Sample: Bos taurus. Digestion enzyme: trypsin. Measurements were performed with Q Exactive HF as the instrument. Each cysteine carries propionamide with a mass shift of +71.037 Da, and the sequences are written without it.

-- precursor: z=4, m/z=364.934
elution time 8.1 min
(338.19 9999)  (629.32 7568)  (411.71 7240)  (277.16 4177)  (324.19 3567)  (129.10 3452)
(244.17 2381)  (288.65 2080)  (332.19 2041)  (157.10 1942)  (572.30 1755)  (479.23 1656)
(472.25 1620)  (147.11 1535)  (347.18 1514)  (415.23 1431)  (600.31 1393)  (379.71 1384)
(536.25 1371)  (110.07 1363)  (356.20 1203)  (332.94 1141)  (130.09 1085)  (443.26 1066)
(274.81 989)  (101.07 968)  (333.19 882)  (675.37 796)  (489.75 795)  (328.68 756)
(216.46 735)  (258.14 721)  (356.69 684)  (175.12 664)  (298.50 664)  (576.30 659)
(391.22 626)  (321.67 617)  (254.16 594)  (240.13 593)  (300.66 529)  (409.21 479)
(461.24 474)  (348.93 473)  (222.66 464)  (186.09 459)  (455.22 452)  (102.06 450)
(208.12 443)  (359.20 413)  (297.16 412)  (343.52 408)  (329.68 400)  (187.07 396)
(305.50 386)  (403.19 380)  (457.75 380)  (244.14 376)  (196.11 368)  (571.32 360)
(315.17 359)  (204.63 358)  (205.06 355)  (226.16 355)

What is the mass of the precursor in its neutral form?
1455.707 Da [(m/z − 1.00728) × 4].

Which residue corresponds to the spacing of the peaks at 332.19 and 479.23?
The spacing of 147.04 matches methionine (M) with oxidation, whose residue mass is 147.04.

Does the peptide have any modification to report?
Yes, the peptide bears oxidation on M7 and oxidation on M10.

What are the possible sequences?
PRHQGVM(ox)VGM(ox)GQK (firm, 99%)

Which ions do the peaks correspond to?
338.19 b6++, 411.71 b7++, 129.10 y1-H2O, 288.65 b5++, 332.19 y3, 157.10 internal-GV, 479.23 y4, 472.25 y5-CH4SO, 147.11 y1, 415.23 y4-CH4SO, 536.25 y5, 110.07 immonium H, 130.09 y1-NH3, 274.81 b7+++, 101.07 immonium Q, 675.37 b6, 489.75 b9++, 258.14 y2-NH3, 576.30 b5, 391.22 b3, 254.16 b2, 461.24 b8++, 348.93 precursor-CH4SO++++, 186.09 internal-QG, 329.68 b6-NH3++, 403.19 b7-NH3++, 196.11 b3++, 571.32 y6-CH4SO, 315.17 y3-NH3, 205.06 internal-GM(ox)

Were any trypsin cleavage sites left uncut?
Cleavage was missed after R2, for a total of 1.

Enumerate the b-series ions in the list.
b2, b3, b5, b6, b7, b8 and b9.

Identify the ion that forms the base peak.
Peak m/z 338.19 -> b6++: the first 6 residues (PRHQGV), charge 2+.

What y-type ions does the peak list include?
y1, y3, y4 and y5.